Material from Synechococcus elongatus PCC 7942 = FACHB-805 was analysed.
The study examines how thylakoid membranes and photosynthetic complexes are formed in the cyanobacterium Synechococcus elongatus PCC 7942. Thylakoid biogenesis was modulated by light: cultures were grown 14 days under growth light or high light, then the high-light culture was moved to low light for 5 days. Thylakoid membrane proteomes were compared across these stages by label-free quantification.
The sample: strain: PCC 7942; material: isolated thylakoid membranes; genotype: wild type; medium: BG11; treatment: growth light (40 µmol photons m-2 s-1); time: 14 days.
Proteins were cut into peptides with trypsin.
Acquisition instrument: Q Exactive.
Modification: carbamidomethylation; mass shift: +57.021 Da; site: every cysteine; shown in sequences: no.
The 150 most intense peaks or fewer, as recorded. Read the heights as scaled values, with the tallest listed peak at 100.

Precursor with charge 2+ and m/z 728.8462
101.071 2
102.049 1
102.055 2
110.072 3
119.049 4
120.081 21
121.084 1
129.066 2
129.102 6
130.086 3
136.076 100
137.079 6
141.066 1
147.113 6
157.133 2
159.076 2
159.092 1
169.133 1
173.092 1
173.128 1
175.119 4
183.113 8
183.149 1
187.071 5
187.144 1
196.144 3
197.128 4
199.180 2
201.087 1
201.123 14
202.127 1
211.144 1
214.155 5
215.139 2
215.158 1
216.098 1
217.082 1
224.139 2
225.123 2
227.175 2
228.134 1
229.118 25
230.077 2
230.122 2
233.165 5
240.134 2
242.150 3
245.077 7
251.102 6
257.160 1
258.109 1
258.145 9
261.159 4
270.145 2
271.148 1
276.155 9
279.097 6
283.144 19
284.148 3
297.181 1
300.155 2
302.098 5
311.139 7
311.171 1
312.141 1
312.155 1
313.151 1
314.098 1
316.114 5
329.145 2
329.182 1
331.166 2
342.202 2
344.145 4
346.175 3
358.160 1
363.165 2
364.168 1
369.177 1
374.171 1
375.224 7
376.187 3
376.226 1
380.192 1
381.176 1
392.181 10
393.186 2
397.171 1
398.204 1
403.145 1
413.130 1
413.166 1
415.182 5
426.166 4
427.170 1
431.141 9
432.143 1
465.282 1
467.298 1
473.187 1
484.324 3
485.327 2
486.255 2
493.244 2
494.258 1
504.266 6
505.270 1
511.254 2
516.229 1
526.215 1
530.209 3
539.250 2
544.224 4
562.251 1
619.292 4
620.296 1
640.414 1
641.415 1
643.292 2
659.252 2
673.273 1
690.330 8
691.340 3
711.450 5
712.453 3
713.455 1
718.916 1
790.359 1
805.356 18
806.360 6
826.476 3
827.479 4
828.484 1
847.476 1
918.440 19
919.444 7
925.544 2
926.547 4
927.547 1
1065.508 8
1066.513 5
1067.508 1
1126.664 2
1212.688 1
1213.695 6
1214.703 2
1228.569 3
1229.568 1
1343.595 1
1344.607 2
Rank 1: LDYFLDADEVEK (almost certain, 99%)
Modified residues: none; Chemical formula: C66H97N13O24; Explained intensity: 72%; Bonds covered: 11 of 11; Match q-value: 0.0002; Source protein: Type IV pilus assembly protein PilM (Synpcc7942_2453, Q31KD6); Position in protein: 133-144; Residues the ladder does not order: none
Peak annotations:
- y1, 147.113
- y2, 276.155
- y3, 375.224
- y4, 504.266
- y5, 619.292
- y6, 690.330
- y7, 805.356
- y8, 918.440
- y9, 1065.508
- y10, 1228.569
- y11, 1343.595
- b2, 229.118
- b3, 392.181
- b4, 539.250
- y1-H2O, 129.102
- y1-NH3, 130.086
- y2-H2O, 258.145
- y4-H2O, 486.255
- b3-H2O, 374.171
- a2, 201.123
- a4, 511.254
- internal-DA-CO, 159.076
- internal-DA, 187.071
- internal-DE-CO, 217.082
- internal-FL-CO, 233.165
- internal-DE, 245.077
- internal-DY-CO, 251.102
- internal-FL, 261.159
- internal-DY, 279.097
- internal-YF-CO, 283.144
- internal-LDA, 300.155
- internal-DAD, 302.098
- internal-YF, 311.139
- internal-ADE, 316.114
- internal-DEV, 344.145
- internal-EVE, 358.160
- internal-FLD, 376.187
- internal-LDAD, 415.182
- internal-DYF, 426.166
- internal-DADE, 431.141
- internal-DEVE, 473.187
- immonium E, 102.055
- immonium F, 120.081
- immonium Y, 136.076
- immonium F isotope, 121.084
- immonium Y isotope, 137.079
- a2 isotope, 202.127
- b2 isotope, 230.122
- internal-YF-CO isotope, 284.148
- internal-YF isotope, 312.141
- y3 isotope, 376.226
- b3 isotope, 393.186
- internal-DYF isotope, 427.170
- internal-DADE isotope, 432.143
- y4 isotope, 505.270
- y5 isotope, 620.296
- y7 isotope, 806.360
- y8 isotope, 919.444
- y9 isotope, 1066.513
- y9 2nd isotope, 1067.508
- y10 isotope, 1229.568
- y11 isotope, 1344.607
Looks chimeric with: QLSSLVDAGVPIVR, charge 2, m/z 727.42; its peaks: y1 175.119, b2 242.150, b3 329.182, y4 484.324, y6 640.414, y7 711.450, y8 826.476, y9 925.544, y12 1212.688